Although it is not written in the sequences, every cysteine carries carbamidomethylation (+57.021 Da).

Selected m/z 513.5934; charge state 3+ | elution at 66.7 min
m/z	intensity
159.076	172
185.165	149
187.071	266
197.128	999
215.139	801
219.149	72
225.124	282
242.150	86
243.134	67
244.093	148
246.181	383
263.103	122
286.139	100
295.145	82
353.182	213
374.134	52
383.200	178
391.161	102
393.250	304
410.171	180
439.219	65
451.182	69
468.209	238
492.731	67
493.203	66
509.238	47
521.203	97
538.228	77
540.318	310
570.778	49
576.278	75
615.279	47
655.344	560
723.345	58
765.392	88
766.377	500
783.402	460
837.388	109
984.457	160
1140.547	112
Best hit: GEVIGVFNFHYEK, near certain, 99%
Modifications: none | Elemental formula: C73H103N17O20 | Precursor mass error: +1.2 ppm | Bond coverage: 8 of 12 | Order not fixed by the main ion series: G1-E2, G5-V6, Y11-K13
Fragment assignments:
159.076	172	a2
185.165	149	?
187.071	266	b2
197.128	999	?
215.139	801	?
219.149	72	?
225.124	282	?
242.150	86	?
243.134	67	?
244.093	148	?
246.181	383	?
263.103	122	?
286.139	100	b3
295.145	82	?
353.182	213	?
374.134	52	?
383.200	178	?
391.161	102	?
393.250	304	?
410.171	180	?
439.219	65	y3
451.182	69	?
468.209	238	?
492.731	67	y7²⁺
493.203	66	?
509.238	47	?
521.203	97	?
538.228	77	?
540.318	310	?
570.778	49	y9²⁺
576.278	75	y4
615.279	47	?
655.344	560	?
723.345	58	y5
765.392	88	?
766.377	500	?
783.402	460	?
837.388	109	y6
984.457	160	y7
1140.547	112	y9
Probable co-eluting peptide: ELQDFFVK, 2+, precursor 513.27. Ions: b2 243.134, y2 246.181, y3 393.250, y4 540.318, y5 655.344, y6 783.402

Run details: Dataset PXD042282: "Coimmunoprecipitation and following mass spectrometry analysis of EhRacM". The sample was obtained from Entamoeba histolytica HM-1:IMSS. Digestion protease: trypsin. The peptides were measured on Orbitrap Fusion Lumos.